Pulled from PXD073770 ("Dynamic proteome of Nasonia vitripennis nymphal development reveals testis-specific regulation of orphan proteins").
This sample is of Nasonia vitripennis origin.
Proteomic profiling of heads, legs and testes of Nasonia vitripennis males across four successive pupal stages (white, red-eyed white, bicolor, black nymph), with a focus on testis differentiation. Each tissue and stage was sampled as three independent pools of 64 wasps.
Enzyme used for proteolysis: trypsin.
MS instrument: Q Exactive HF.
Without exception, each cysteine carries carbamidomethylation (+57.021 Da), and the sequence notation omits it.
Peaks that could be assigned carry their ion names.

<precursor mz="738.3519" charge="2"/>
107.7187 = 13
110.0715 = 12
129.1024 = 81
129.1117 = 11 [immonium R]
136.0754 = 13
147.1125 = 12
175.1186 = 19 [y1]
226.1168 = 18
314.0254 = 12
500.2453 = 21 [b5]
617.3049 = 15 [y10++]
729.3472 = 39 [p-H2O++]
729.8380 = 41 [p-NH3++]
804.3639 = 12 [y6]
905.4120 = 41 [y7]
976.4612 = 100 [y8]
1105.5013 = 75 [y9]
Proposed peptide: AGNKEATEEELER
Conf.: secure, 99%
Chemical formula: C59H98N18O26
Calculated mass: 1474.6900 Da
Error: -0.5 ppm
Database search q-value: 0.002
Protein match: Cullin-4A (100119803, A0A7M7LJA9)
Position in protein: 472-484
Observed mass: 1474.689 Da
Residues the ladder does not order: A1-N3, E8-E12